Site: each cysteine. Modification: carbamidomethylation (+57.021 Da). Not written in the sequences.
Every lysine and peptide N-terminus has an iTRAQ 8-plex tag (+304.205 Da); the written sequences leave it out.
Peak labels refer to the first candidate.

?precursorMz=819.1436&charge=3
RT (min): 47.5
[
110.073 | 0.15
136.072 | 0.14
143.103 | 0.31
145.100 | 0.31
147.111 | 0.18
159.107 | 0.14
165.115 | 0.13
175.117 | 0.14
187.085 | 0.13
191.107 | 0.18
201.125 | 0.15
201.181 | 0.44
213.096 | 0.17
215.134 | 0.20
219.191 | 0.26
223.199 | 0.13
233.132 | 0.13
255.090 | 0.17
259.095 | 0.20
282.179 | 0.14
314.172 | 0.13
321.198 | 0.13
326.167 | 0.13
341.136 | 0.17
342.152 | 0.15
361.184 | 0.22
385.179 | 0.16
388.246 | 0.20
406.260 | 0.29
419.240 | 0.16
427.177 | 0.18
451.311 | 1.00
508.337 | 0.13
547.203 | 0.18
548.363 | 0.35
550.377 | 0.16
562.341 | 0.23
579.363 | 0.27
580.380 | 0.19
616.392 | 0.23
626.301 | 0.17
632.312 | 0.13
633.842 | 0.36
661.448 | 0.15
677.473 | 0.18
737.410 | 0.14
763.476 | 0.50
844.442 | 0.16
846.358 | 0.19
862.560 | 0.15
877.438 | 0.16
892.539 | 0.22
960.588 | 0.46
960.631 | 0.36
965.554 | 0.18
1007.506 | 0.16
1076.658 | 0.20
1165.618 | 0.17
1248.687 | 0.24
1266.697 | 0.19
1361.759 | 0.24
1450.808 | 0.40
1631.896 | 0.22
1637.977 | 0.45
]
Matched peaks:
ion	m/z
y1 +K	451.311
y5	892.539
y7 +AI	1076.658
b1 +T	406.260
b3 +PI	616.392
b4 +F	763.476
b8	1165.618
b9 +T	1266.697
b11 +LA	1450.808
y2-17	562.341
b9-18	1248.687
b10-18	1361.759
AIE internal	314.172
Top hit: TPIFVTSDTLAIEALQK
Confidence in the match: 99%
Modified residues: only the fixed ones
Formula: C98[13C]14H187N25[15N]2O33
Share of listed intensity explained: 28%
Bonds covered: 9 of 16
Neutral mass: 2454.409 Da
Order taken from the database: P2-I3, V5-D8, E13-Q16

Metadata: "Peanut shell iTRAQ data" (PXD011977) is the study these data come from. The sample was obtained from Arachis hypogaea. The sample: run type: fraction series; material: shell; extract: high-pH reversed-phase peptide fraction; itraq channels: mixed treatment conditions. Digestion of the proteins employed trypsin. Instrument: TripleTOF 5600.